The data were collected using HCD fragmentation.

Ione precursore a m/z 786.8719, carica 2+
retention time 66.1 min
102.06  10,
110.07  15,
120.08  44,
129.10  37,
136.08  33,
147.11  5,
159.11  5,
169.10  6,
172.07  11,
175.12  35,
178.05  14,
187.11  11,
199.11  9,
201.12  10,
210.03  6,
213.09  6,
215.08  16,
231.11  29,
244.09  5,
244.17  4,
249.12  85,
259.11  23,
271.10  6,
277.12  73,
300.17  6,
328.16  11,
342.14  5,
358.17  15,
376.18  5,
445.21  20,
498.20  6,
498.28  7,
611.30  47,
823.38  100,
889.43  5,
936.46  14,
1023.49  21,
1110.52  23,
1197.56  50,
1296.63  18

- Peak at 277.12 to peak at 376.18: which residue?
  Spacing 99.06 -> valine (V), residue mass 99.07.

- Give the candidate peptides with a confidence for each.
  Q(deam)FVSSSLPDIC(cam)YR - near certain, 99%

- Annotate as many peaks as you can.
  102.06 → a1
120.08 → immonium F
136.08 → immonium Y
159.11 → int. VS-28
169.10 → int. VS-18
175.12 → y1
187.11 → int. VS
201.12 → int. SL
213.09 → int. PD
249.12 → a2
259.11 → b2-18
277.12 → b2
358.17 → b3-18
376.18 → b3
445.21 → b4-18
611.30 → y4
823.38 → y6
936.46 → y7
1023.49 → y8
1110.52 → y9
1197.56 → y10
1296.63 → y11

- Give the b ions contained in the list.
  b2 and b3.

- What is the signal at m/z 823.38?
  Assignment for m/z 823.38: y6, i.e. the last 6 residues (PDICYR), charge 1+.

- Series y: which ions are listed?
  y1, y4, y6, y7, y8, y9, y10 and y11.

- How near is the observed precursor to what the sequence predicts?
  By calculation the m/z is 786.8718, which means an error of +0.2 ppm.